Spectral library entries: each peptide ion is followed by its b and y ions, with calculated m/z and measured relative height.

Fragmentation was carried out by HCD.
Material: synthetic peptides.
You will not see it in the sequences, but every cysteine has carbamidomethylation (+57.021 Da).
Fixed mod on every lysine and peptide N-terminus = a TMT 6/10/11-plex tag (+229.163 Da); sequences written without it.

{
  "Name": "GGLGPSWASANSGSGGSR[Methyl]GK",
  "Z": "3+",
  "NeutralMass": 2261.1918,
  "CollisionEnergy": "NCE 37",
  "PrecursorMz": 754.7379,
  "ions": [[698.403, 100, "b6"], [514.319, 94, "b4"], [903.458, 83, "y17++"], [457.297, 81, "b3"], [433.297, 56, "y2"], [874.948, 53, "y16++"], [654.347, 44, "y12++"], [689.865, 44, "y13++"], [344.213, 40, "b2"], [782.905, 33, "y14++"], [884.483, 33, "b7"], [955.520, 32, "b8"], [287.192, 27, "b1"], [1035.574, 24, "y9"], [1307.687, 22, "y12"], [1378.724, 21, "y13"], [610.831, 20, "y11++"], [575.312, 19, "y10++"], [948.542, 19, "y8"], [1149.617, 19, "y10"], [518.291, 18, "y9++"], [474.775, 16, "y8++"], [1042.552, 16, "b9"], [376.276, 15, "y1"], [988.511, 14, "y19++"], [960.000, 12, "y18++"], [1220.654, 11, "y11"], [446.264, 10, "y7++"], [804.489, 10, "y6"], [402.748, 9, "y6++"], [891.521, 7, "y7"], [915.458, 6, "b18++"], [1113.589, 6, "b10"], [1227.632, 5, "b11"], [1564.803, 5, "y14"], [302.211, 4, "y3++"], [747.467, 4, "y5"], [1651.835, 4, "y15"], [374.237, 3, "y5++"]]
}

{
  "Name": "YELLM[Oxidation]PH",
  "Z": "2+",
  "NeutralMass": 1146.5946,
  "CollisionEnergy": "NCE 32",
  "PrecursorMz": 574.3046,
  "ions": [[253.130, 100, "y2"], [748.444, 63, "b4"], [635.360, 39, "b3"], [156.077, 36, "y1"], [895.480, 34, "b5"], [522.276, 19, "b2"], [393.234, 5, "b1"], [400.165, 3, "y3"]]
}

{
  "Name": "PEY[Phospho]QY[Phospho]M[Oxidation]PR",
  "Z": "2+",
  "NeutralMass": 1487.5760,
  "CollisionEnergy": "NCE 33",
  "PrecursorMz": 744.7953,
  "ions": [[272.172, 100, "y2"], [456.266, 48, "b2"], [699.295, 36, "b3"], [1217.419, 32, "b6"], [1070.383, 31, "b5"], [175.119, 30, "y1"], [827.354, 23, "b4"], [1033.325, 15, "y6"], [419.207, 7, "y3"]]
}

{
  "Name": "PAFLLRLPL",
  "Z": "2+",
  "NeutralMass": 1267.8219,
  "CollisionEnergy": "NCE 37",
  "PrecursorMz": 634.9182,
  "ions": [[464.303, 100, "b6++"], [229.155, 75, "y2"], [658.413, 47, "b4"], [498.340, 34, "y4"], [545.328, 33, "b3"], [1040.682, 22, "b7"], [398.260, 21, "b2"], [771.497, 21, "b5"], [520.845, 17, "b7++"], [871.576, 13, "y7"], [724.508, 12, "y6"], [942.614, 11, "y8"], [342.239, 10, "y3"], [132.102, 8, "y1"], [611.424, 8, "y5"], [927.598, 6, "b6"], [327.223, 3, "b1"]]
}

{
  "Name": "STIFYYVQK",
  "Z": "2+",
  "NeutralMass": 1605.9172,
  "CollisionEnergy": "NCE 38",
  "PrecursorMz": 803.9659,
  "ions": [[376.276, 100, "y1"], [678.402, 94, "b4"], [418.250, 89, "b2"], [841.466, 81, "b5"], [504.334, 79, "y2"], [531.334, 79, "b3"], [766.466, 58, "y4"], [317.202, 54, "b1"], [1004.529, 50, "b6"], [603.403, 49, "y3"], [1076.598, 43, "y6"], [929.529, 40, "y5"], [1103.597, 24, "b7"], [1189.682, 12, "y7"], [1290.729, 11, "y8"], [1231.656, 7, "b8"]]
}

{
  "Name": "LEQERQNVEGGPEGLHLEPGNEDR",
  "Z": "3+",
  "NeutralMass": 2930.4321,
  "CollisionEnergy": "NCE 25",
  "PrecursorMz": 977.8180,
  "ions": [[687.306, 100, "y6"], [175.119, 62, "y1"], [678.359, 37, "b9++"], [848.429, 34, "b13++"], [933.481, 31, "b15++"], [290.146, 24, "y2"], [816.348, 24, "y7"], [876.939, 24, "b14++"], [929.432, 23, "y8"], [533.749, 18, "y9++"], [735.381, 14, "b11++"], [729.398, 13, "b4"], [472.297, 11, "b2"], [343.254, 10, "b1"], [731.850, 10, "y13++"], [788.871, 10, "y15++"], [443.253, 8, "b5++"], [564.304, 8, "b7++"], [600.355, 8, "b3"], [706.870, 8, "b10++"], [618.802, 6, "y11++"], [760.360, 6, "y14++"], [590.253, 4, "y5"], [613.838, 4, "b8++"], [885.499, 4, "b5"]]
}

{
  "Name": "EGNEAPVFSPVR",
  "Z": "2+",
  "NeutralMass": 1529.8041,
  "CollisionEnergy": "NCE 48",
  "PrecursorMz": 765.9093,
  "ions": [[659.320, 100, "b4"], [175.119, 78, "y1"], [730.357, 65, "b5"], [530.277, 53, "b3"], [359.213, 35, "b1"], [371.240, 22, "y3"], [416.234, 18, "b2"], [458.272, 12, "y4"], [827.410, 12, "b6"], [872.499, 9, "y8"], [926.478, 9, "b7"], [801.462, 8, "y7"], [605.341, 6, "y5"], [274.187, 4, "y2"], [501.274, 2, "y9++"]]
}

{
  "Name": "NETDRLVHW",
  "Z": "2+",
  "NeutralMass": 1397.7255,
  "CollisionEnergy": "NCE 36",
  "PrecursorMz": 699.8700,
  "ions": [[597.825, 100, "b8++"], [342.156, 50, "y2"], [689.330, 50, "b4"], [1055.527, 48, "y8"], [423.219, 37, "b5++"], [710.410, 36, "y5"], [473.256, 21, "b2"], [529.296, 20, "b7++"], [479.761, 15, "b6++"], [344.213, 10, "b1"], [574.303, 10, "b3"], [205.097, 7, "y1"]]
}

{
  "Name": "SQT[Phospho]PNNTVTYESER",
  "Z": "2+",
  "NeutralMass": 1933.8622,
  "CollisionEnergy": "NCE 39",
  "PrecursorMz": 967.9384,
  "ions": [[1309.602, 100, "y11"], [175.119, 51, "y1"], [317.202, 49, "b1"], [445.261, 45, "b2"], [391.194, 34, "y3"], [784.347, 23, "y6"], [683.299, 15, "y5"], [883.416, 12, "y7"], [984.463, 10, "y8"], [520.236, 8, "y4"], [1098.506, 7, "y9"], [1212.549, 7, "y10"], [304.162, 6, "y2"], [1618.674, 3, "y13"]]
}

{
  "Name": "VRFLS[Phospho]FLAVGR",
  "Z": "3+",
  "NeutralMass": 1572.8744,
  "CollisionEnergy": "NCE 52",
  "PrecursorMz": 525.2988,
  "ions": [[243.174, 100, "b2++"], [175.119, 80, "y1"], [402.246, 62, "y4"], [329.239, 47, "b1"], [515.330, 33, "y5"], [331.209, 27, "y3"], [232.140, 26, "y2"], [316.708, 13, "b3++"], [662.398, 10, "y6"], [373.250, 7, "b4++"], [485.340, 7, "b2"], [632.408, 3, "b3"], [745.492, 3, "b4"]]
}

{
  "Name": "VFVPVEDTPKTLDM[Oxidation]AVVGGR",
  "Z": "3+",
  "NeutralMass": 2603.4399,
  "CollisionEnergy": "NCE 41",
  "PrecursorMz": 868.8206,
  "ions": [[476.307, 100, "b2"], [329.239, 64, "b1"], [575.375, 64, "b3"], [175.119, 11, "y1"], [558.336, 9, "y6"], [1015.566, 9, "b7"], [289.162, 7, "y3"], [388.230, 7, "y4"], [487.299, 5, "y5"], [771.497, 5, "b5"], [705.371, 3, "y7"], [900.539, 3, "b6"], [232.140, 2, "y2"], [950.545, 2, "b13++"], [1116.614, 2, "b8"], [672.428, 1, "b4"], [785.966, 1, "b10++"], [795.448, 1, "y13++"]]
}

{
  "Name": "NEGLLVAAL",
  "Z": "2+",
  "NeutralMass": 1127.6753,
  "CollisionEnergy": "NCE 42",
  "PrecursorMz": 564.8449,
  "ions": [[643.361, 100, "b4"], [756.445, 86, "b5"], [530.277, 29, "b3"], [132.102, 13, "y1"], [855.514, 13, "b6"], [203.139, 12, "y2"], [473.256, 8, "b2"], [344.213, 5, "b1"], [926.551, 3, "b7"]]
}